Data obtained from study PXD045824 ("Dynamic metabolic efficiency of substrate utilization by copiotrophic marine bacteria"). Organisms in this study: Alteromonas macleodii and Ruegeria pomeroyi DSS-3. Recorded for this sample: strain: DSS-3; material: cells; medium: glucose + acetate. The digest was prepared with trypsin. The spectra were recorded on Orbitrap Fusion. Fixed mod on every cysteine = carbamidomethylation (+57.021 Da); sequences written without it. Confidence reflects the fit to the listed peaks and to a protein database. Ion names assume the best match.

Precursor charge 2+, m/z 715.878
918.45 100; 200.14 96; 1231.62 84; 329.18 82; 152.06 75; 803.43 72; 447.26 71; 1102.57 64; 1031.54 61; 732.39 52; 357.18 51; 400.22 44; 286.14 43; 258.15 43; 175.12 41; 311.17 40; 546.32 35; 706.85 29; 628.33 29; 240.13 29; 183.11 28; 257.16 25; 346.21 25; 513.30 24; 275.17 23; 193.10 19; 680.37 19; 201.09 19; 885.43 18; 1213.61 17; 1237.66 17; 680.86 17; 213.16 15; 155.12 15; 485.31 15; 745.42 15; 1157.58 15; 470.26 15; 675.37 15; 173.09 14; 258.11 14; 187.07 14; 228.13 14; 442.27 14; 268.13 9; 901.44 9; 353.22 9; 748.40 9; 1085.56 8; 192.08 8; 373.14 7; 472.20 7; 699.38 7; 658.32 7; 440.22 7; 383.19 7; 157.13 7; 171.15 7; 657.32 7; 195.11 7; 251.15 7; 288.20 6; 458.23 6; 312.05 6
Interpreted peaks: 173.09 int(TA) | 183.11 b2-NH3 | 187.07 int(DA) | 200.14 b2 | 201.09 int(EA) | 257.16 y2-H2O | 258.11 int(AGE) | 258.15 y2-NH3 | 268.13 int(GEV-H2O) | 275.17 y2 | 286.14 int(GEV) | 311.17 b3-H2O | 329.18 b3 | 346.21 y3 | 357.18 int(LDAG) | 373.14 int(DAGE) | 383.19 b4-NH3 | 400.22 b4 | 442.27 int(KEAL) | 447.26 y4 | 513.30 b5 | 546.32 y5 | 628.33 b6 | 675.37 y6 | 680.37 y13(2+) | 699.38 b7 | 732.39 y7 | 803.43 y8 | 885.43 b9 | 901.44 y9-NH3 | 918.45 y9 | 1031.54 y10 | 1085.56 b11 | 1102.57 y11 | 1213.61 y12-H2O | 1231.62 y12
Best candidate: AKEALDAGEVTAQK, probability 0.99
Formula: C60H103N17O23
Bonds covered: 12 of 13
From protein: Chaperone protein ClpB (clpB, Q5LND5)
Location: 122-135
Observed mass: 1429.741 Da